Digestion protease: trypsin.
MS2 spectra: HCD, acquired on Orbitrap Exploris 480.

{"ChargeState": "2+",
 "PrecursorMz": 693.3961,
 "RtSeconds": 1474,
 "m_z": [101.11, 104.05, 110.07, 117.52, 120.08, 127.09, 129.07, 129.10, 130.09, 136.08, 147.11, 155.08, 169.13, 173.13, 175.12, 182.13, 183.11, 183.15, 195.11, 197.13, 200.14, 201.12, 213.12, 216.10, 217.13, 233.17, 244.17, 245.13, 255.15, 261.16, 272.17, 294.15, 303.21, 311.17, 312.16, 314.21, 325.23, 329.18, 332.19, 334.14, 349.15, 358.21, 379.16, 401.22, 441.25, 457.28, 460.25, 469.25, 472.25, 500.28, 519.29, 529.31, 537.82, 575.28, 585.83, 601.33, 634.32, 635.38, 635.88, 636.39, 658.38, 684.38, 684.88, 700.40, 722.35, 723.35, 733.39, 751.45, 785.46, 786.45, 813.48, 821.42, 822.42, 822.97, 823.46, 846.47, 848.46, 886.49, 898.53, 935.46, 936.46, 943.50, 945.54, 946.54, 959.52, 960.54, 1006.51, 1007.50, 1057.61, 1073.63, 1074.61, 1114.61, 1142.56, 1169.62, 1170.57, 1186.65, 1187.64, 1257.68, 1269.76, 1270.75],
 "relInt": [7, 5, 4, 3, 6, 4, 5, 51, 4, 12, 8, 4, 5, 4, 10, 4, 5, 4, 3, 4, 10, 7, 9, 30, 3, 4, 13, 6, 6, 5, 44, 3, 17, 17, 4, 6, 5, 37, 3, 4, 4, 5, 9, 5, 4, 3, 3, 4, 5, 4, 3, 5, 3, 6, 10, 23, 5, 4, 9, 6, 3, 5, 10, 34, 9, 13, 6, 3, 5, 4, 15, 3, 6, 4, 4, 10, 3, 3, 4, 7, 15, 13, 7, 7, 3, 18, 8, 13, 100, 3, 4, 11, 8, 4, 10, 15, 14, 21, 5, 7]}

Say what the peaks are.
y1 +R at 175.12; y2 +P at 272.17; y3 +E at 401.22; y4 +V at 500.28; y5 +T at 601.33; y6 +V at 700.40; y7 +I at 813.48; y9 +PF at 1057.61; y9(2+) at 529.31; y10 +E at 1186.65; y11 +A at 1257.68; b2 +KA at 200.14; b3 +E at 329.18; b7 at 785.46; b10 +TVE at 1114.61; y2-17 at 255.15; y10-17 at 1169.62; b2-18 at 182.13; b2-17 at 183.11; b3-18 at 311.17; b3-17 at 312.16; a1 at 101.11; precursor-17(2+) at 684.88; VT-28 internal at 173.13; VT internal at 201.12; PF-28 internal at 217.13; PF internal at 245.13; IVT internal at 314.21; PFI internal at 358.21; PFIV internal at 457.28; imm F at 120.08

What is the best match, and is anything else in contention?
KAEPFIVTVEPR
Match confidence: secure